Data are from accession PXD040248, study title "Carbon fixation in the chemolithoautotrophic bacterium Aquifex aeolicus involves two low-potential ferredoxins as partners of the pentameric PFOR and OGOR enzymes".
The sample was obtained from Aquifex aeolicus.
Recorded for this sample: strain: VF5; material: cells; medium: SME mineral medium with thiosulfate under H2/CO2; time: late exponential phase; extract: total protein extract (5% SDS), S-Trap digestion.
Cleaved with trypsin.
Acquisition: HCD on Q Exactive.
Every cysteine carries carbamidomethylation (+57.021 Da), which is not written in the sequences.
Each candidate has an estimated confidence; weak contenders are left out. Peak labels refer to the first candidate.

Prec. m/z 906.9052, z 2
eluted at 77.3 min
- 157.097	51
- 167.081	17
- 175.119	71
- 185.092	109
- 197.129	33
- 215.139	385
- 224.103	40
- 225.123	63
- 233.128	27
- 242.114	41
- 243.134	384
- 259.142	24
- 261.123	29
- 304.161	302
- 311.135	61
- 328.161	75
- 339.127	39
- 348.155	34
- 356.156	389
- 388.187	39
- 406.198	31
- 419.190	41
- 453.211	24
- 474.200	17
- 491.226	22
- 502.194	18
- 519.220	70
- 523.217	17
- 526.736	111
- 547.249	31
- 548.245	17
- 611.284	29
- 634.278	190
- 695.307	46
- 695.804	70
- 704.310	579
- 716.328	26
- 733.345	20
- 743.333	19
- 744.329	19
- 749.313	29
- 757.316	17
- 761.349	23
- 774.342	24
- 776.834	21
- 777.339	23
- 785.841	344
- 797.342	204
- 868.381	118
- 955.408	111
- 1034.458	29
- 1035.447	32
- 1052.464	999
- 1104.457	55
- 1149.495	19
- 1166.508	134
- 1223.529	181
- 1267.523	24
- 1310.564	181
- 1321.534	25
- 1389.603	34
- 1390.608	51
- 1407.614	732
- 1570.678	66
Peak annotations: 175.12 y1, 304.16 y2, 419.19 y3, 547.25 y4, 634.28 y5, 797.34 y6, 868.38 y7, 955.41 y8, 1052.46 y9, 526.74 y9^2+, 1166.51 y10, 1223.53 y11, 1310.56 y12, 1407.61 y13, 704.31 y13^2+, 1570.68 y14, 785.84 y14^2+, 243.13 b2, 406.20 b3, 761.35 b7, 1034.46 y9-18, 1035.45 y9-17, 1389.60 y13-18, 695.31 y13-18^2+, 695.80 y13-17^2+, 776.83 y14-18^2+, 225.12 b2-18, 388.19 b3-18, 743.33 b7-18, 215.14 a2, 157.10 internal PS-28, 167.08 internal PS-18, 185.09 internal PS, 224.10 internal PSG-18, 233.13 internal YP-28, 242.11 internal PSG, 261.12 internal YP, 348.16 internal YPS, 356.16 internal PSGN, 453.21 internal PSGNP, 777.34 y14-18^2+ iso1, 1390.61 y13-18 iso1
Best match: EIYPSGNPSAYSQDER (confidence 0.99)
Chemical formula: C77H113N21O30 | Theoretical neutral mass: 1811.7962 Da | Bond coverage: 14 of 15 | Protein: Outer membrane protein c (oprC, O66812) | Protein's organism: Aquifex aeolicus | Cleavage: one end was not made by the enzyme